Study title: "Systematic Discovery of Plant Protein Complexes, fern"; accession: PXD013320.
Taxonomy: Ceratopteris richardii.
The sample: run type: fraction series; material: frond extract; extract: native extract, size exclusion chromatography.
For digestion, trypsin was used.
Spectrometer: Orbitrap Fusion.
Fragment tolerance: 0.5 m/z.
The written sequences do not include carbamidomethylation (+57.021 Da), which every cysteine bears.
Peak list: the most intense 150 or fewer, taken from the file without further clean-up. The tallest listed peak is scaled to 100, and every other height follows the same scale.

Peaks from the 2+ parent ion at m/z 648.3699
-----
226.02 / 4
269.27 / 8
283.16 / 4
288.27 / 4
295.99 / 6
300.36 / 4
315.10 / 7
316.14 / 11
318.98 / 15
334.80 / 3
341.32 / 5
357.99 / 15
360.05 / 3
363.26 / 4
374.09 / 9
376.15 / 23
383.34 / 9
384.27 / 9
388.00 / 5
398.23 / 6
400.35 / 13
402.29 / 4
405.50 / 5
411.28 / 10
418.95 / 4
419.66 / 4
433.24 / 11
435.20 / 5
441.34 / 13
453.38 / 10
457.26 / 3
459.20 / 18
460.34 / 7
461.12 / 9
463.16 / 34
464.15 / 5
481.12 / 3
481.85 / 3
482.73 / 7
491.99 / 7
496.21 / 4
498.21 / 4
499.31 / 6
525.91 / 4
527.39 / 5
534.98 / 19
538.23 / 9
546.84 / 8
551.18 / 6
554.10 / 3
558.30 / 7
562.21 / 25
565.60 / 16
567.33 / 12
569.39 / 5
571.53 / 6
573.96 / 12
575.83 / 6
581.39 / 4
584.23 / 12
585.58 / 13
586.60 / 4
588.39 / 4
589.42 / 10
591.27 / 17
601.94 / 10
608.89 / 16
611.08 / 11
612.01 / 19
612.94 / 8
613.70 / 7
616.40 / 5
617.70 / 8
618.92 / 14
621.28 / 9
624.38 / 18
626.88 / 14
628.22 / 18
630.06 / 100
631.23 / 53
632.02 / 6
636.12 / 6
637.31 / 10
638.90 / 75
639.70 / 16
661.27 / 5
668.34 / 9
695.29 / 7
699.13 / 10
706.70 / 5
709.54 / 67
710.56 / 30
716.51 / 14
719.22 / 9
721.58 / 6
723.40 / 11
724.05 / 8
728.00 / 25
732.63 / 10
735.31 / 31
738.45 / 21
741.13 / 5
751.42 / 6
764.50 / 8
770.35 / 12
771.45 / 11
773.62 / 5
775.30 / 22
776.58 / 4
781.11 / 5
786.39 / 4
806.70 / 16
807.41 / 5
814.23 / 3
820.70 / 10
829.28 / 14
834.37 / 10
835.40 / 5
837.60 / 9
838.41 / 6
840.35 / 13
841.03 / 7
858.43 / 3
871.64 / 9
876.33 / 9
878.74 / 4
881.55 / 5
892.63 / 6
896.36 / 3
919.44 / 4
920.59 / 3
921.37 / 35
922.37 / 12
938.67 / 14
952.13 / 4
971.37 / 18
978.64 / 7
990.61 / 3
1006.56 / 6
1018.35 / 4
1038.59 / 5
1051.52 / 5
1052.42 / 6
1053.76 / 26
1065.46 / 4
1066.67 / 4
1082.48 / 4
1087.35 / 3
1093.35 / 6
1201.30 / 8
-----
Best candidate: (+42.01)-SDLTQPLVRPK
Confidence in the match: 99%
Alternative assignments: none close
Chemical formula: C57H98N16O18; Theoretical neutral mass: 1294.7245 Da; Precursor mass error: +0.6 ppm; Intensity explained: 17%; Backbone bonds with an ion: 6 of 10; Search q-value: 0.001; Protein: Delta(24)-sterol reductase (KP509_26G014100, A0A8T2RIK9); Species: Ceratopteris richardii; Measured neutral mass: 1294.725 Da
Peak labels: 357.99 b3, 400.35 y3, 441.34 b4-H2O, 459.20 b4, 460.34 b4 M+1, 499.31 y4, 638.90 parent-H2O^2, 709.54 y6, 710.56 y6 M+1, 837.60 y7, 838.41 y7 M+1, 896.36 b8, 938.67 y8, 1052.42 b9